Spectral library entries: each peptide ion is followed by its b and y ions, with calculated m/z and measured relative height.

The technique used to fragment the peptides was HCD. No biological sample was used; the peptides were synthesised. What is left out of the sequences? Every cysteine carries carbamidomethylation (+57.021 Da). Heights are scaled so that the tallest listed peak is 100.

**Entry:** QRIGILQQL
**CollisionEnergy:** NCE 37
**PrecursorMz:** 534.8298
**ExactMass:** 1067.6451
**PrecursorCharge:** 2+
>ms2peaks
568.357 100 <b5>
681.441 73 <b6>
809.499 43 <b7>
455.272 23 <b4>
285.167 18 <b2>
132.102 18 <y1>
260.160 12 <y2>
937.558 5 <b8>
398.251 4 <b3>
341.224 4 <b6 2+>
284.682 3 <b5 2+>
405.253 3 <b7 2+>
388.219 1 <y3>
469.283 1 <b8 2+>
228.140 1 <b4 2+>
940.594 1 <y8>
501.303 1 <y4>

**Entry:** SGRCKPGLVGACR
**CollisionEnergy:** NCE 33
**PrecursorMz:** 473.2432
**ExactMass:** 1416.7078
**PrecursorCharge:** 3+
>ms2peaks
463.208 100 <y4>
562.277 60 <y5>
415.221 31 <y8 2+>
589.287 29 <b5>
428.727 27 <b8 2+>
732.382 19 <y7>
675.361 11 <y6>
829.435 11 <y8>
372.185 7 <b7 2+>
343.674 7 <b6 2+>
175.119 7 <y1>
461.193 6 <b4>
295.147 6 <b5 2+>
301.162 6 <b3>
406.187 6 <y3>
743.362 5 <b7>
478.261 5 <b9 2+>
856.446 4 <b8>
335.150 3 <y2>
281.642 3 <y5 2+>
542.290 2 <b11 2+>
145.061 2 <b2>
506.771 1 <b10 2+>
559.284 1 <y10 2+>
479.269 1 <y9 2+>
622.305 1 <b12 2+>
665.845 1 <y12 2+>
232.108 1 <y4 2+>
686.340 1 <b6>
637.334 1 <y11 2+>
203.597 1 <y3 2+>
338.184 1 <y6 2+>

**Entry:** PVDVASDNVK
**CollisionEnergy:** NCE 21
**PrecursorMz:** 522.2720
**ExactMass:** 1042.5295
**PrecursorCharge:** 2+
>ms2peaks
847.416 100 <y8>
197.128 55 <b2>
633.320 39 <y6>
411.224 26 <b4>
312.155 23 <b3>
562.283 23 <y5>
684.320 18 <b7>
946.484 16 <y9>
732.389 15 <y7>
147.113 14 <y1>
482.261 12 <b5>
897.431 5 <b9>
360.224 4 <y3>
475.251 4 <y4>

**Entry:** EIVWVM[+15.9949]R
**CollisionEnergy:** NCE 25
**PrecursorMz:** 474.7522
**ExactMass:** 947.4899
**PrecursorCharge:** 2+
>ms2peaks
607.302 100 <y4>
706.370 68 <y5>
421.223 56 <y3>
243.134 32 <b2>
353.689 32 <y5 2+>
304.155 25 <y4 2+>
322.154 18 <y2>
175.119 6 <y1>
342.202 5 <b3>
528.282 1 <b4>
410.231 1 <y6 2+>

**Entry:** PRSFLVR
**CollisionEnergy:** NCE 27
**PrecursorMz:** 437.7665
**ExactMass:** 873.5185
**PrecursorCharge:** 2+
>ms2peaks
175.119 100 <y1>
700.414 75 <b6>
621.372 66 <y5>
601.346 57 <b5>
254.161 28 <b2>
389.240 17 <y6 2+>
534.340 10 <y4>
488.262 9 <b4>
301.176 7 <b5 2+>
350.711 4 <b6 2+>
387.271 4 <y3>
274.187 4 <y2>
341.193 3 <b3>

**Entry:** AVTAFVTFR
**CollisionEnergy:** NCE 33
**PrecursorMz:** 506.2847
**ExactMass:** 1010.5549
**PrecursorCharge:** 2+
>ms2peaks
841.457 100 <y7>
669.372 76 <y5>
740.409 38 <y6>
522.303 33 <y4>
171.113 28 <b2>
423.235 22 <y3>
272.160 11 <b3>
175.119 7 <y1>
322.187 4 <y2>
335.190 3 <y5 2+>
343.198 2 <b4>
490.266 1 <b5>
940.525 1 <y8>
370.708 1 <y6 2+>

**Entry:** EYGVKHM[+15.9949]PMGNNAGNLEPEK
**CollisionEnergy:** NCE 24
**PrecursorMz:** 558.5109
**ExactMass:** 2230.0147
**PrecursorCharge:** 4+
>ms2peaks
687.800 100 <b12 2+>
786.399 70 <y7>
373.208 48 <y3>
615.335 23 <y5>
630.779 21 <b11 2+>
729.378 21 <y6>
502.251 20 <y4>
808.851 17 <b15 2+>
751.829 11 <b14 2+>
545.246 8 <b9 2+>
723.319 8 <b13 2+>
458.869 6 <b12 3+>
147.113 5 <y1>
482.548 5 <b13 3+>
308.171 4 <y5 2+>
431.200 4 <b7 2+>

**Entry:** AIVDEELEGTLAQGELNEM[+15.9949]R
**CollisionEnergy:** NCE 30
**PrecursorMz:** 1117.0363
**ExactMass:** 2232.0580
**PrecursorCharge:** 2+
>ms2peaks
1334.637 100 <y12>
864.388 67 <y7>
992.447 64 <y8>
1063.484 60 <y9>
1463.679 54 <y13>
1176.568 45 <y10>
185.128 37 <b2>
657.309 37 <b6>
528.266 33 <b5>
565.240 29 <y4>
678.324 29 <y5>
1277.615 26 <y11>
770.393 25 <b7>
175.119 24 <y1>
1057.505 22 <b10>
899.436 21 <b8>
322.154 18 <y2>